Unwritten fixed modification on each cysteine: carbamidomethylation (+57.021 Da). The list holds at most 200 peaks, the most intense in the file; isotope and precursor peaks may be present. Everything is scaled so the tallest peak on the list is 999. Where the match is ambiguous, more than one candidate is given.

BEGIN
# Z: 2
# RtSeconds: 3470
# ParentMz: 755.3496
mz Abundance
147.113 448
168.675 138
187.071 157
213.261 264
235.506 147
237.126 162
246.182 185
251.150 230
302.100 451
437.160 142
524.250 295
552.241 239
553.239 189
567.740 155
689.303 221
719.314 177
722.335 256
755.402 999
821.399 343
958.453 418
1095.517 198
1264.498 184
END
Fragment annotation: y1 +K = 147.113, y2 +V = 246.182, y6 = 722.335, y7 +V = 821.399, y8 +H = 958.453, y9 +H = 1095.517, b2 +DA = 187.071, b3 +D = 302.100, b5 +LH = 552.241, b6 +H = 689.303, b11 = 1264.498, internal LH = 251.150
Leading candidate: DADLHHVACNMVK
Estimated confidence: 0.99
Formula: C62H100N20O20S2 | Calculated monoisotopic mass: 1508.6864 Da | Precursor error: -1.2 ppm | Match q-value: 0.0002 | Observed mass: 1508.685 Da

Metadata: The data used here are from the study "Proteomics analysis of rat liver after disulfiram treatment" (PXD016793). Source species: Rattus norvegicus. Recorded for this sample: strain: Sprague-Dawley; material: liver; treatment: none (standard diet alone); dose: 0 mg/kg body weight; medium: standard diet; time: 12 weeks. Protease for the digest: trypsin. Setup: Q Exactive, HCD.